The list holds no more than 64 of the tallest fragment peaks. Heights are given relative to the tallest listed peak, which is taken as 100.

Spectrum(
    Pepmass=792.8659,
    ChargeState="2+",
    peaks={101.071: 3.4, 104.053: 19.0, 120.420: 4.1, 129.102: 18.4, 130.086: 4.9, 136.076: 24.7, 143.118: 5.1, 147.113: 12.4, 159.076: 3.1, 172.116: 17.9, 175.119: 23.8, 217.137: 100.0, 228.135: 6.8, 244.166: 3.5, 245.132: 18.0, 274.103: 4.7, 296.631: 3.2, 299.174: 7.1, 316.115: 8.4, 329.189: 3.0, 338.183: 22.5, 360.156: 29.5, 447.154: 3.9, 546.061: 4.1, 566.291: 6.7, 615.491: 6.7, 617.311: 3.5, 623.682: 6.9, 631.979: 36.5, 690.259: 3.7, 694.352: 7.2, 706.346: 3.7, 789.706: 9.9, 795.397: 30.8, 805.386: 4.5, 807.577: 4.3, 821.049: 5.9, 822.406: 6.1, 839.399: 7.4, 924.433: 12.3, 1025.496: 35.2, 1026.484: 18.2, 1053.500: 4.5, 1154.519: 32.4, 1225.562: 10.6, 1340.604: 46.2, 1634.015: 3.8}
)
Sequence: MIDAETETQVEYR 0.99
Mods: none; Elemental formula: C66H105N17O26S; Theoretical neutral mass: 1583.7137 Da; Backbone bonds with an ion: 10 of 12; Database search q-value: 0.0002; Protein's organism: Trypanosoma brucei; Measured neutral mass: 1583.717 Da
Matched peaks: 101.071 -> immonium Q | 104.053 -> immonium M | 136.076 -> immonium Y | 175.119 -> y(1) | 217.137 -> a(2) | 228.135 -> QV internal | 245.132 -> b(2) | 316.115 -> DAE internal | 338.183 -> y(2) | 360.156 -> b(3) | 566.291 -> y(4) | 694.352 -> y(5) | 795.397 -> y(6) | 924.433 -> y(7) | 1025.496 -> y(8) | 1154.519 -> y(9) | 1225.562 -> y(10) | 1340.604 -> y(11)

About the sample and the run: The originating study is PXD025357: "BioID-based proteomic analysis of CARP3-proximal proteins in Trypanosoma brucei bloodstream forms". organism=Trypanosoma brucei. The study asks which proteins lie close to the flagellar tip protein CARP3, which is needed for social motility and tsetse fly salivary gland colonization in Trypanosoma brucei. Sample details: material: cells; time: bloodstream form. The protease used was trypsin. Recorded on Q Exactive. Where isotope peaks gave a fragment's charge, it was converted to its singly charged m/z.